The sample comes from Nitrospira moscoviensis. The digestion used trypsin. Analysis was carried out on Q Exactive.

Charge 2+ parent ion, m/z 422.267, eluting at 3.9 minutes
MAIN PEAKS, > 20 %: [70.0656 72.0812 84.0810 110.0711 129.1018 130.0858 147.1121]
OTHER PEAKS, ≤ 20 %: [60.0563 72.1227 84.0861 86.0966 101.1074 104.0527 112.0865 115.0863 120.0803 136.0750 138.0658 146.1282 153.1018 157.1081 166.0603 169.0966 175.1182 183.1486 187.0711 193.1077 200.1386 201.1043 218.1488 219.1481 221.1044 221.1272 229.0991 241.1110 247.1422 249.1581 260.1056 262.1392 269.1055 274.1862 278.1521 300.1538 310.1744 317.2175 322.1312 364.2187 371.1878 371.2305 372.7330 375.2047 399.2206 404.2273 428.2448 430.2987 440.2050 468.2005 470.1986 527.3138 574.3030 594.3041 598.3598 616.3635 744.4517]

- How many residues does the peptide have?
  8 residues.

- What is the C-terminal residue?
  K = lysine.

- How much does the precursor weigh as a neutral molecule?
  Using (m/z − 1.00728) × 2, the mass is 842.519 Da.

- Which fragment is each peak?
  147.1121,y1
218.1488,y2
317.2175,y3
430.2987,y4
616.3635,y6
744.4517,y7
372.7330,y7^2
527.3138,b5
129.1018,y1-H2O
130.0858,y1-NH3
200.1386,y2-H2O
598.3598,y6-H2O
364.2187,y7-NH3^2
300.1538,GEL internal
399.2206,GELV internal
428.2448,KGEL internal
72.0812,Imm-V
84.0810,Imm-K-NH3
86.0966,Imm-L/I
101.1074,Imm-K

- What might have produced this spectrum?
  VKGELVAK
Posterior probability: 0.99
Runners-up: n/a

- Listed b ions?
  b5.

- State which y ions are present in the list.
  y1, y2, y3, y4, y6 and y7.

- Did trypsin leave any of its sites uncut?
  The chain stayed uncut after K2, which makes 1.